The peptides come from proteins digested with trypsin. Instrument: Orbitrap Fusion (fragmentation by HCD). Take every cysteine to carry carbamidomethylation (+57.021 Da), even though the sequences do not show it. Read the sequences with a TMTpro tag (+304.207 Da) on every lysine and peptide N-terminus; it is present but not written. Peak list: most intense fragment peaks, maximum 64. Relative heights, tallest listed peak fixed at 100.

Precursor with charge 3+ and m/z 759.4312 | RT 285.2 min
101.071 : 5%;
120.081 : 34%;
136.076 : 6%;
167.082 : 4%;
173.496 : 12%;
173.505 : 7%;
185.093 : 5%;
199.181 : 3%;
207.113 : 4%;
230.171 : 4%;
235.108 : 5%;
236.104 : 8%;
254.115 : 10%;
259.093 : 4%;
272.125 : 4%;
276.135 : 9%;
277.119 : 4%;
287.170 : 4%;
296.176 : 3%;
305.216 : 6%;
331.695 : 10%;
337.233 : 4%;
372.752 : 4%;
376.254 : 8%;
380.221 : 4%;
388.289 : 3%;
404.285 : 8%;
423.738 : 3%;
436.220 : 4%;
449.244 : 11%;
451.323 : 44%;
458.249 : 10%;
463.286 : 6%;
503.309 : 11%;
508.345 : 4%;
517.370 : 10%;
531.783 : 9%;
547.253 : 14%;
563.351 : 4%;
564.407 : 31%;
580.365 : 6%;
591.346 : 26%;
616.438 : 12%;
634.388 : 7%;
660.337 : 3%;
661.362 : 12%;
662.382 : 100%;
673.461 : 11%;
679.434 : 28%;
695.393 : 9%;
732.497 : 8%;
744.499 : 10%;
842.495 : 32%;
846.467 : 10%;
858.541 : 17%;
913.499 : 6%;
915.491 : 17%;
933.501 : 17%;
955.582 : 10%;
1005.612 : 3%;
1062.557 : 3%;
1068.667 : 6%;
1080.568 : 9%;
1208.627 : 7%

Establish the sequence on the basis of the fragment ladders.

Given a precursor m/z of 759.4312 and a charge of 3+, the neutral mass equals 2275.272 Da.

From the C-terminus, the y series, with water plus one proton (19.018) as its origin:
y1 451.323: +432.305 = K(+304.21)
y2 564.407: +113.084 = L/I
y3 679.434: +115.027 = D
y4 842.495: +163.061 = Y
y5 955.582: +113.087 = L/I
y6 1068.667: +113.085 = L/I
Delta mass, final y ion to intact peptide (MH+): 1207.61 = a stretch of undetermined residues

We read the b series from the N-terminus, starting from a proton (1.007):
b1 376.254: +375.247 = A with the terminal +304.21
b2 463.286: +87.032 = S
b3 591.346: +128.060 = Q
b4 662.382: +71.036 = A
b6 846.467: +184.085 = tentatively P + S, order unknown
b7 933.501: +87.034 = S
b8 1080.568: +147.067 = F
b9 1208.627: +128.059 = Q

These steps get as far as ASQA<gap 184.085>SFQLLYDLK, leaving the gaps open. L is written for L/I.

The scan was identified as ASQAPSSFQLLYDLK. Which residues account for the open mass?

184.085 = PS (calculated 184.085)
The whole peptide comes to 2275.271 Da, against 2275.272 measured.

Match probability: 0.99
Fragment ions: 662.38 (b4), 451.32 (y1), 120.08 (immonium F), 842.50 (y4), 564.41 (y2), 679.43 (y3), 591.35 (b3), 915.49 (b7-H2O), 933.50 (b7), 547.25 (internal-PSSFQ), 846.47 (b6), 955.58 (y5), 254.12 (internal-PSS-H2O), 276.14 (internal-FQ), 1080.57 (b8), 376.25 (b1), 1208.63 (b9), 634.39 (a4), 136.08 (immonium Y), 1068.67 (y6), 305.22 (whole tag), 463.29 (b2), 185.09 (internal-PS), 101.07 (immonium Q), 235.11 (internal-SF), 207.11 (internal-SF-CO), 563.35 (a3), 272.13 (internal-PSS), 167.08 (internal-PS-H2O), 1062.56 (b8-H2O), 660.34 (internal-PSSFQL)
Another precursor seems to contribute: VLVGANFEEVAFDEK, 3+, precursor 759.09. Ions: 517.37 (b2), 580.37 (y2), 616.44 (b3), 673.46 (b4), 695.39 (y3), 744.50 (b5), 858.54 (b6), 913.50 (y5), 1005.61 (b7)